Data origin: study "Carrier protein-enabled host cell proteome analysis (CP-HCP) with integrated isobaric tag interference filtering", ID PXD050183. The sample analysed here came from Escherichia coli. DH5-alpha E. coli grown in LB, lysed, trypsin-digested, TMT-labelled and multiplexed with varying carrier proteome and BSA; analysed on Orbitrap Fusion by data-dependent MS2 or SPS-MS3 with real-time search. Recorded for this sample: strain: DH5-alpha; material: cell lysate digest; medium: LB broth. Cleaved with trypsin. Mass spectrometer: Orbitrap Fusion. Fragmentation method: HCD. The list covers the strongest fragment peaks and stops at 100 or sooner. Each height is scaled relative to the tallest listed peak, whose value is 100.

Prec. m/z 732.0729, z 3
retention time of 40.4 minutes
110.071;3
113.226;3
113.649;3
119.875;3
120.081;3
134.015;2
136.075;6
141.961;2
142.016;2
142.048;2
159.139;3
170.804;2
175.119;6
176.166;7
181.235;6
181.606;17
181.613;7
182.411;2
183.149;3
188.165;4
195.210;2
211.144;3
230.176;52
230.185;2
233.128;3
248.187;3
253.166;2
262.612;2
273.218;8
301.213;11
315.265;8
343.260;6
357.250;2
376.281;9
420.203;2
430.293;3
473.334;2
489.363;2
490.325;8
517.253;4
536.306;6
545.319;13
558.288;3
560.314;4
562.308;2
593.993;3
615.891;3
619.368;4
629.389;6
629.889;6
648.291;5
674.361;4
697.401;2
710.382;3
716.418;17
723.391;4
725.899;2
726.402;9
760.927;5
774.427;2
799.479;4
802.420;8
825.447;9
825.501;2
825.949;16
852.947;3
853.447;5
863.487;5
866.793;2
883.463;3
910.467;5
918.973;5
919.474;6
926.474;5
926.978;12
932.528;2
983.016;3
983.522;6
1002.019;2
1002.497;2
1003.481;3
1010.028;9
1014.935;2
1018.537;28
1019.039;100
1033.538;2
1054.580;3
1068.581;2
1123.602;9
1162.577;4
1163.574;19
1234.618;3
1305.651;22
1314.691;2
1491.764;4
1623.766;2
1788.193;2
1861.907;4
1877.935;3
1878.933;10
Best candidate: [TMT6plex]-ISDEQLRPYFPENK[TMT6plex]
P(correct): 0.99
Monoisotopic mass: 2193.1836 Da
Mass error: +6.1 ppm
Bond coverage: 11 of 13
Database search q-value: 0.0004
Measured neutral mass: 2193.197 Da
Order not fixed by the main ion series: L6-R7, P8-Y9
Explained peaks:
376.28: y1
490.33: y2
619.37: y3
716.42: y4
863.49: y5
1123.60: y7
562.31: y7^2
760.93: y10^2
825.45: y11^2
926.47: y13^2
343.26: b1
430.29: b2
545.32: b3
674.36: b4
802.42: b5
536.31: b7^2
852.95: b12^2
1054.58: b7-17
1314.69: b9-17
315.27: a1
774.43: a5
726.40: p-17^3
120.08: immonium F
136.08: immonium Y
825.95: y11^2 iso1
853.45: b12^2 iso1